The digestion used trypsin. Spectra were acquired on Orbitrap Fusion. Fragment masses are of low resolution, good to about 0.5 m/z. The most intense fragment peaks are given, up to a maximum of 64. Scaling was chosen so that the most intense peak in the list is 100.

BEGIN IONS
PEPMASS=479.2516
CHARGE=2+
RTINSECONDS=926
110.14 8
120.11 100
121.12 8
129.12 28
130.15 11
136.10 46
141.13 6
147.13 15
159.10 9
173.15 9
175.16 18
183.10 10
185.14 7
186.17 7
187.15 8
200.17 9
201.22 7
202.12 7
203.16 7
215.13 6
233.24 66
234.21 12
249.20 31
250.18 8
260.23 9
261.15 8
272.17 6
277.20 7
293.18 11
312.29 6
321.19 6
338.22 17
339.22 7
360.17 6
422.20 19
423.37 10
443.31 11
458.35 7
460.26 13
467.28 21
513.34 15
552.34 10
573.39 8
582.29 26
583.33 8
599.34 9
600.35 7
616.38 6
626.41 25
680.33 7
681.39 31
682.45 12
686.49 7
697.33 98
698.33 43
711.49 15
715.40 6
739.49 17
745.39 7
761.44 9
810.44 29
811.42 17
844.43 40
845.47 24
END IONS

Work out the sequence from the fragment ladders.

Since the precursor at m/z 479.2516 has charge 2+, its neutral mass is 956.489 Da.

Reading from the C-terminal end, the y series starts at water plus a proton (19.018):
y1 147.13: +128.11 = K/Q
y2 260.23: +113.10 = L/I
y4 552.34: +292.11 = a gap (could be E + Y, in either order)
y5 681.39: +129.05 = E
y6 844.43: +163.04 = Y
What is left from the last y ion to MH+: 113.07 = L/I

Together the steps give LYE[292.11]L(K/Q), with each open stretch written as its mass. Leu and Ile weigh the same, so both are written L.

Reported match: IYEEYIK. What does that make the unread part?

292.11 Da is EY, whose residues add up to 292.106.
The peptide's calculated mass is 956.485 Da.

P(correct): 99%
Fragment annotation: y1-H2O+ = 129.12, immonium Y = 136.10, y1+ = 147.13, a2+ = 249.20, y2+ = 260.23, b2+ = 277.20, y4+ = 552.34, b5-H2O+ = 680.33, y5+ = 681.39, y5+ isotope = 682.45, y6+ = 844.43, y6+ isotope = 845.47